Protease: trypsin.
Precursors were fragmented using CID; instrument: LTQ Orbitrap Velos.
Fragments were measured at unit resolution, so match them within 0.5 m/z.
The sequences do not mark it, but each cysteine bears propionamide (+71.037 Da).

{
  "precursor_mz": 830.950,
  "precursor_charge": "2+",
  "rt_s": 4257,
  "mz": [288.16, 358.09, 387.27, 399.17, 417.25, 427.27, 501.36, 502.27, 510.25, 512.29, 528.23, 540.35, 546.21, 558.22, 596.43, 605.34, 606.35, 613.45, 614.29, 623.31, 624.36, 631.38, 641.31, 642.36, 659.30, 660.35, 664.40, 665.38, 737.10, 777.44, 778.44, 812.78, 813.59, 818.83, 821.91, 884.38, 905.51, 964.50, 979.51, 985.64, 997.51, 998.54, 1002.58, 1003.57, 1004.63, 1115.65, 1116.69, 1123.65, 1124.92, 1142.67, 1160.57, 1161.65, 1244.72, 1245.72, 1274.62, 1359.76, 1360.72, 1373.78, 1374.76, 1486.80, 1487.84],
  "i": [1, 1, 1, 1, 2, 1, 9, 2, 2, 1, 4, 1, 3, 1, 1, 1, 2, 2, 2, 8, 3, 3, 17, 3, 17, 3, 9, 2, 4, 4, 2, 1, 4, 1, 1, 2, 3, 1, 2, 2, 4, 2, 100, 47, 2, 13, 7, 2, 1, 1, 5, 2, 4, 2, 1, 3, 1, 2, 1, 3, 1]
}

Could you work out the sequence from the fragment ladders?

The precursor sits at m/z 830.950 with charge 2+, so the neutral mass is 1659.885 Da.

The y series goes from the C-terminus, and its starting value is water plus a proton (19.018):
y2 288.16: +269.14 = a mass that would fit L/I + R
y3 387.27: +99.11 = V
y4 501.36: +114.09 = N
y5 664.40: +163.04 = Y
y6 777.44: +113.04 = L/I
y7 905.51: +128.07 = K/Q
y8 1002.58: +97.07 = P
y9 1115.65: +113.07 = L/I
y10 1244.72: +129.07 = E
y11 1359.76: +115.04 = D
Spacing between the final y ion and MH+: 301.13 = a mass that would fit D + W

b series read N-terminus first; origin at a proton (1.007):
b ion 546.21: +545.20 = a gap of unknown composition
b ion 659.30: +113.09 = L/I
b ion 884.38: +225.08 = a mass that would fit K/Q + P
b ion 997.51: +113.13 = L/I
b ion 1160.57: +163.06 = Y
b ion 1274.62: +114.05 = N
b ion 1373.78: +99.16 = V
b ion 1486.80: +113.02 = L/I
How far from the last b ion to MH+ minus water? 156.08 = R

That gives (301.13 Da)DELP(K/Q)LYNVLR; these steps do not settle the rest. L = Leu or Ile.

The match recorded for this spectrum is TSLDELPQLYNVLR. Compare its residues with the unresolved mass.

Gap 301.13 -> TSL (301.164)
The peptide's calculated mass is 1659.883 Da.

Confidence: confident
Labelled peaks: 288.16 y2 +LR, 387.27 y3 +V, 501.36 y4 +N, 664.40 y5 +Y, 777.44 y6 +L, 905.51 y7 +Q, 1002.58 y8 +P, 1115.65 y9 +L, 1244.72 y10 +E, 623.31 y10^2+, 1359.76 y11 +D, 737.10 y12^2+ +L, 546.21 b5, 659.30 b6 +L, 884.38 b8 +PQ, 997.51 b9 +L, 1160.57 b10 +Y, 1274.62 b11 +N, 1373.78 b12 +V, 1486.80 b13 +L, 528.23 b5-H2O, 641.31 b6-H2O, 631.38 a6, 502.27 y4 iso1, 642.36 b6-H2O iso1, 660.35 b6 iso1, 665.38 y5 iso1, 778.44 y6 iso1, 998.54 b9 iso1, 1003.57 y8 iso1, 1116.69 y9 iso1, 1161.65 b10 iso1, 1245.72 y10 iso1, 1360.72 y11 iso1, 1374.76 b12 iso1, 1487.84 b13 iso1